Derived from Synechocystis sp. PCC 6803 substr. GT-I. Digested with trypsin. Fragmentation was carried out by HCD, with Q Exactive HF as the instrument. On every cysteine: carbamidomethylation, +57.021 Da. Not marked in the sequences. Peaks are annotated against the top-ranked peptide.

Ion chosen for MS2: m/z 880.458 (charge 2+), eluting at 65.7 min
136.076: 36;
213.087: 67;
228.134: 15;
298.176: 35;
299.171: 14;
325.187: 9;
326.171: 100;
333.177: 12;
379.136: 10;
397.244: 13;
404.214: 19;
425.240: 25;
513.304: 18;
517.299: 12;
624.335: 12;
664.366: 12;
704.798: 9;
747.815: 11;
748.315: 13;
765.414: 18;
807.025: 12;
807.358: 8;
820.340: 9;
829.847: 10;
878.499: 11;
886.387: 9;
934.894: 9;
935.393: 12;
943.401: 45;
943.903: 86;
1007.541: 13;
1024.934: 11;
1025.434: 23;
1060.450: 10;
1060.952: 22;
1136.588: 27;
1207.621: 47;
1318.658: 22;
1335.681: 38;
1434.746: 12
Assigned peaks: b2 at 213.087; internal VQ at 228.134; a3 at 298.176; internal VQA at 299.171; b3 at 326.171; y3 at 333.177; a4 at 397.244; y4 at 404.214; b4 at 425.240; y5 at 517.299; b6 at 624.335; y6 at 664.366; y7 at 765.414; y8 at 878.499; y9 at 1007.541; y10 at 1136.588; y11 at 1207.621; y12-NH3 at 1318.658; y12 at 1335.681; y13 at 1434.746
Interpretation: [+26.0157]-EGLVQAEELTFLAADK (confidence 0.90)
Modifications: an acetaldehyde adduct on the N-terminus
Protein: Fluorescence recovery protein (frp, P74103)
Residues: 84-99
Neutral mass: 1758.901 Da